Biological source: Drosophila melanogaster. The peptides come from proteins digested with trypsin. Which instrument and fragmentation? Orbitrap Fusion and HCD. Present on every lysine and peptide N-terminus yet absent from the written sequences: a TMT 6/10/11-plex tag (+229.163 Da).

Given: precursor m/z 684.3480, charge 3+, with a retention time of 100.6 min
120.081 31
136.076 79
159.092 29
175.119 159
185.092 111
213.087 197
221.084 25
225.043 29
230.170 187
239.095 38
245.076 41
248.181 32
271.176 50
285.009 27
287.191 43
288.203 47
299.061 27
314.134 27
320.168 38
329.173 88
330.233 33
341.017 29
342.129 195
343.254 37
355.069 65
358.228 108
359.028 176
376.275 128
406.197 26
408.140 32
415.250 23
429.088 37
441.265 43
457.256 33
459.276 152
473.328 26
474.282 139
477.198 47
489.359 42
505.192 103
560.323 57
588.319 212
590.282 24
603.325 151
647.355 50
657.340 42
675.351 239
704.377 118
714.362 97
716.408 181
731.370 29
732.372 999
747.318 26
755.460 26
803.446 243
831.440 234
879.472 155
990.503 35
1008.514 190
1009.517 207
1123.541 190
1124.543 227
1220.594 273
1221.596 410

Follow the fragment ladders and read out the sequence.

The precursor at m/z 684.3480 with charge 3+ has a neutral mass of 2050.022 Da.

y series from the C-terminal end, starting value H2O + H+ (19.018):
y1 175.119: +156.101 = R
y2 288.203: +113.084 = L/I
y3 474.282: +186.079 = W
y4 603.325: +129.043 = E
y5 716.408: +113.083 = L/I
y6 879.472: +163.064 = Y
y7 1008.514: +129.042 = E
y8 1123.541: +115.027 = D
y9 1220.594: +97.053 = P
What remains between the final y ion and the whole peptide (MH+)? 830.44 = an unresolved gap

Reading the b ions from the N-terminus, with a proton (1.007) as the start:
b1 287.191: +286.184 = G with the terminal +229.16
b2 358.228: +71.037 = A
b3 459.276: +101.048 = T
b4 588.319: +129.043 = E
b5 675.351: +87.032 = S
b6 732.372: +57.021 = G
b7 831.440: +99.068 = V

Peptide: GATESGVPDEYIEWLR | calculated mass: 2050.021 Da. These steps cannot tell L from I.

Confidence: 99%
Assigned peaks:
| m/z | ion |
|---|---|
| 136.076 | imm Y |
| 159.092 | imm W |
| 175.119 | y1 |
| 185.092 | internal PD-CO |
| 213.087 | internal PD |
| 230.170 | cleaved tag |
| 245.076 | internal DE |
| 271.176 | y2-NH3 |
| 287.191 | b1 |
| 288.203 | y2 |
| 330.233 | a2 |
| 342.129 | internal PDE |
| 358.228 | b2 |
| 406.197 | internal EYI |
| 408.140 | internal DEY |
| 441.265 | b3-H2O |
| 457.256 | y3-NH3 |
| 459.276 | b3 |
| 474.282 | y3 |
| 505.192 | internal PDEY |
| 560.323 | a4 |
| 588.319 | b4 |
| 603.325 | y4 |
| 647.355 | a5 |
| 657.340 | b5-H2O |
| 675.351 | b5 |
| 704.377 | a6 |
| 714.362 | b6-H2O |
| 716.408 | y5 |
| 732.372 | b6 |
| 747.318 | internal PDEYIE |
| 803.446 | a7 |
| 831.440 | b7 |
| 879.472 | y6 |
| 990.503 | y7-H2O |
| 1008.514 | y7 |
| 1009.517 | y7 isotope |
| 1123.541 | y8 |
| 1124.543 | y8 isotope |
| 1220.594 | y9 |
| 1221.596 | y9 isotope |